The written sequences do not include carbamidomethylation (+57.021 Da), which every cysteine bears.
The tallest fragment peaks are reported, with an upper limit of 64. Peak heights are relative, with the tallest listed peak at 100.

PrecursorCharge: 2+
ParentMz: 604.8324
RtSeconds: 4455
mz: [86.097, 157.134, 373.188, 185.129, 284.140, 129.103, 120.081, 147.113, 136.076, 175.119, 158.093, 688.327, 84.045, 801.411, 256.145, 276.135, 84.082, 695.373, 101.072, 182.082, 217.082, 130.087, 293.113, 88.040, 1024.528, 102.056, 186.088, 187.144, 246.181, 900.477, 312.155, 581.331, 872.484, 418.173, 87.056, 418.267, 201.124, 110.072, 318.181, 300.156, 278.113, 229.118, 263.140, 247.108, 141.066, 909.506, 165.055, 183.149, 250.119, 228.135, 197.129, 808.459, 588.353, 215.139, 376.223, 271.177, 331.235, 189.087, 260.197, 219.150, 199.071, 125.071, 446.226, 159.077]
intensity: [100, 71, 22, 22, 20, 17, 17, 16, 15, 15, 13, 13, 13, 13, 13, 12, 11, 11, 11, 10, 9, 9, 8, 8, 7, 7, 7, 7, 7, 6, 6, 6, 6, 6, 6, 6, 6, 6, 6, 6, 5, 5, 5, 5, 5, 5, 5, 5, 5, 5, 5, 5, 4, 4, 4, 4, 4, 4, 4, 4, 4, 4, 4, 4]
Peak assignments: y1 +K = 147.113, y2 +I = 260.197, y3 +A = 331.235, y4 +S = 418.267, y5 +Y = 581.331, y6 +N = 695.373, y7 +L = 808.459, y8 +T = 909.506, y9 +D = 1024.528, b2 +AL = 185.129, b3 +D = 300.156, y1-H2O = 129.103, y1-NH3 = 130.087, a2 = 157.134, internal-SA-H2O = 141.066, internal-SA = 159.077, internal-TL-CO = 187.144, internal-DT-CO = 189.087, internal-TL-H2O = 197.129, internal-DT-H2O = 199.071, internal-LD-CO = 201.124, internal-TL = 215.139, internal-DT = 217.082, internal-LN = 228.135, internal-LD = 229.118, internal-NY-CO = 250.119, internal-NY = 278.113, K-NH3 immonium = 84.082, L/I immonium = 86.097, N immonium = 87.056, D immonium = 88.040, Y immonium = 136.076
Call: ALDTLNYSAIK
P(correct): 99%
Lower-ranked matches: -
Modified residues: none
Molecular formula: C54H89N13O18
Precursor mass error: +4.5 ppm
Explained intensity: 58%
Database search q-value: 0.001
Residues the ladder does not order: A1-L2

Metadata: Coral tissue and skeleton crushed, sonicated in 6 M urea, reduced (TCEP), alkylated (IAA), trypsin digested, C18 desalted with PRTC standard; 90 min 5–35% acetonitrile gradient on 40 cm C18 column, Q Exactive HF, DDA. Experimental condition: organism: Montipora capitata; material: coral tissue and skeletal matrix. Proteolysis: trypsin. Fragmented by HCD.